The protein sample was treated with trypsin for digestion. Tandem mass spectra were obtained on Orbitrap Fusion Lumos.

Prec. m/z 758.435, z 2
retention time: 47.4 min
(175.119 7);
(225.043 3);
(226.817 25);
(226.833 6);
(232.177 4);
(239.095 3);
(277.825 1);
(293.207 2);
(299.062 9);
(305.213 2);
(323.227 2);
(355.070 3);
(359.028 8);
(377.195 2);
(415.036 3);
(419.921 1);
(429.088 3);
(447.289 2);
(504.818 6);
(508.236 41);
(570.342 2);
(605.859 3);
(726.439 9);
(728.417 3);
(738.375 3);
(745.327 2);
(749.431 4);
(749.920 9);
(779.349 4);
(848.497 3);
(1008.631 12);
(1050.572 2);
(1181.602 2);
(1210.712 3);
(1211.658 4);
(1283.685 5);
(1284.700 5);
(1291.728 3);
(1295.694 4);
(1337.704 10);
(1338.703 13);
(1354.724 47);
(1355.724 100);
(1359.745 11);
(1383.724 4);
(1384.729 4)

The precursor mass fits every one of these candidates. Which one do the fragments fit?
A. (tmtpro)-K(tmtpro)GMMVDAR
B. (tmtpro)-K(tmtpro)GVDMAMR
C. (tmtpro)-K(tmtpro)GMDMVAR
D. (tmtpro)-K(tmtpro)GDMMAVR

The peptide is (tmtpro)-K(tmtpro)GVDMAMR (B). b and y ion matches: 2 for A, 9 for B, 2 for C and 2 for D.

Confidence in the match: secure, 98%
Fragment assignments:
m/z 175.119: y1+
m/z 305.213: tag ion
m/z 377.195: y3+
m/z 504.818: b4++
m/z 508.236: y4+
m/z 570.342: b5++
m/z 605.859: b6++
m/z 749.431: precursor-H2O++
m/z 749.920: precursor-NH3++
m/z 779.349: y7+
m/z 1008.631: b4+
m/z 1210.712: b6+